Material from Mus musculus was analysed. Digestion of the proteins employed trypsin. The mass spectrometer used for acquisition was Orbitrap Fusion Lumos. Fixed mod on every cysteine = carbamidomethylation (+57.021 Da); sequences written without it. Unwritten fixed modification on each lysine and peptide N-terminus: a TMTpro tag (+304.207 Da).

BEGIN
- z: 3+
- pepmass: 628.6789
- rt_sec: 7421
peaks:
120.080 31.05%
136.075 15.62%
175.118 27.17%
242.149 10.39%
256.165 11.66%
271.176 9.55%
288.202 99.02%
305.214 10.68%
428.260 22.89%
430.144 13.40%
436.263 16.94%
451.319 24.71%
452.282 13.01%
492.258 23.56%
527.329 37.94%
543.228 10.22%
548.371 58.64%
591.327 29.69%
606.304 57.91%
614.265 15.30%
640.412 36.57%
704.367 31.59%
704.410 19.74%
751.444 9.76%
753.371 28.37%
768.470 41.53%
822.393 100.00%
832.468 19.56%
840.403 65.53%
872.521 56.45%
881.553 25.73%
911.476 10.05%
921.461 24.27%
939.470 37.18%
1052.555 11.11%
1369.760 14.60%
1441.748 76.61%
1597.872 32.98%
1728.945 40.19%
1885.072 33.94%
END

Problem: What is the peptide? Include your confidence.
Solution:
  DGEFSVLQLVGM(ox)LR: secure, 99%

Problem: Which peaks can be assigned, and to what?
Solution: 175.118 y1 | 288.202 y2 | 492.258 y4 | 591.327 y5 | 704.410 y6 | 832.468 y7 | 606.304 b3 | 753.371 b4 | 840.403 b5 | 939.470 b6 | 1052.555 b7 | 271.176 y2-NH3 | 428.260 y4-CH4SO | 527.329 y5-CH4SO | 640.412 y6-CH4SO | 768.470 y7-CH4SO | 881.553 y8-CH4SO | 822.393 b5-H2O | 921.461 b6-H2O | 911.476 a6 | 242.149 LQ internal | 120.080 imm. F | 305.214 tag ion

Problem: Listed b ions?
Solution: b3, b4, b5, b6 and b7.

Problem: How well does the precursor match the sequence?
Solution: The mass error is +0.1 ppm, as the calculated m/z is 628.6789.